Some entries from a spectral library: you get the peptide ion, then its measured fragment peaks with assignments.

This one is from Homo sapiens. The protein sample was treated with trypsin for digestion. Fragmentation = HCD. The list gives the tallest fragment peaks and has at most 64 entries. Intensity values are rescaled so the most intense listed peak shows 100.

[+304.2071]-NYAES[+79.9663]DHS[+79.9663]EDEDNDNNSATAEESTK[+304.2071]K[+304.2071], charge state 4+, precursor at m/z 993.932
138.05[25]
168.07[9]
175.12[12]
204.09[16]
227.84[25]
230.17[25]
233.18[8]
272.17[13]
305.21[36] <tag ion>
388.29[30]
391.24[9]
419.26[17] <b1>
451.16[8]
451.32[27] <y1>
533.35[8]
536.35[13] <y4++>
538.26[7]
552.26[23] <b7-H3PO4++>
561.35[10]
582.32[13] <b2>
586.77[11]
600.88[9] <y5++>
653.36[19] <b3>
665.40[8] <y6++>
701.42[10]
708.80[10]
749.28[9]
751.44[14] <y8++>
757.79[8] <b10-H3PO4++>
758.29[11] <b10-H3PO4++ 13C>
773.33[10]
782.40[13] <b4>
786.96[13] <y9++>
822.31[10] <b11-H3PO4++>
830.47[8] <y10++>
832.46[52]
850.48[7]
851.42[11] <b5-H3PO4>
896.46[100]
914.47[10]
930.44[26]
936.44[13]
940.94[30]
941.19[27]
945.02[16]
945.20[45]
945.45[57]
961.18[13]
961.51[26]
965.19[24]
965.43[38]
965.69[34]
969.69[52]
969.94[95]
971.11[8]
989.92[12]
990.18[10]
1059.55[11]
1103.51[8] <b7-H3PO4>
1181.59[8]
1200.54[8]
1240.88[8]
1248.12[10]
1297.61[10]
Reliability: confident

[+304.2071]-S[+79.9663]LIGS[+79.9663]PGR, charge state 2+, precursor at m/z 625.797
120.08[3]
136.08[4]
158.09[3] <y1-NH3>
167.08[3]
172.11[2]
175.12[16] <y1>
196.11[6]
212.14[2]
215.11[2] <y2-NH3>
224.10[3]
227.84[6]
230.17[3]
240.13[2]
248.19[2]
305.21[5] <tag ion>
311.18[2] <y3-H2O>
312.17[6] <y3-NH3>
321.16[2]
329.19[37] <y3>
374.23[7]
381.19[4] <y7-H2O++>
392.25[3]
395.20[3]
398.21[2] <y4-H3PO4>
421.18[2]
438.21[5]
451.32[4]
455.23[8] <y5-H3PO4>
459.32[3]
487.32[8] <b2-H3PO4>
518.81[7]
519.30[2]
527.82[100]
536.82[51]
545.83[3]
548.37[2]
567.80[3]
568.32[3] <y6-H3PO4>
572.41[2]
576.81[38] <parent-H3PO4++>
578.30[2]
585.81[8]
600.40[6] <b3-H3PO4>
608.26[2]
657.42[2] <b4-H3PO4>
681.40[4] <y7-H3PO4>
698.38[2] <b3>
726.45[15]
744.46[5]
750.42[2]
807.44[3]
824.42[4] <b5-H3PO4>
876.47[2]
882.49[3]
892.50[3]
893.49[10]
897.50[6]
898.51[9]
899.51[10]
900.51[10]
911.50[4]
916.52[3]
917.52[4]
918.52[5]
Reliability: confident

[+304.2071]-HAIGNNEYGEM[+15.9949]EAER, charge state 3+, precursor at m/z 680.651
136.08[37] <imm. Y>
158.09[15] <y1-NH3>
175.12[84] <y1>
198.12[9]
207.64[42]
213.09[11]
221.64[64] <b1++>
225.10[12]
226.12[34]
227.84[16]
230.17[10]
257.16[37] <b2++>
299.70[28]
305.21[18] <tag ion>
312.18[37]
313.70[13] <b3++>
342.21[14] <b4++>
355.16[15]
375.20[22] <y3>
399.23[15] <b5++>
414.28[29] <a1>
437.26[12]
442.26[9]
442.27[99] <b1>
456.25[24] <b6++>
485.31[13] <a2>
504.24[17] <y4>
506.78[9]
512.26[13] <b7-NH3++>
513.31[100] <b2>
515.33[11]
520.77[30] <b7++>
525.27[19]
535.82[11]
549.81[10]
567.82[16]
581.81[27]
587.28[19] <y5-CH4SO>
600.34[14]
601.31[18]
614.34[39]
626.39[32] <b3>
627.98[12]
632.34[10]
646.33[50]
651.27[12] <y5>
664.86[13]
669.84[13]
678.86[47]
683.41[11] <b4>
687.30[9]
696.86[13]
710.86[65]
713.36[17]
716.32[10] <y6-CH4SO>
763.88[13]
773.34[78] <y7-CH4SO>
797.46[15] <b5>
828.41[12]
837.34[42] <y7>
936.40[58] <y8-CH4SO>
1000.40[28] <y8>
1065.45[13] <y9-CH4SO>
1350.55[10] <y12-CH4SO>
Reliability: confident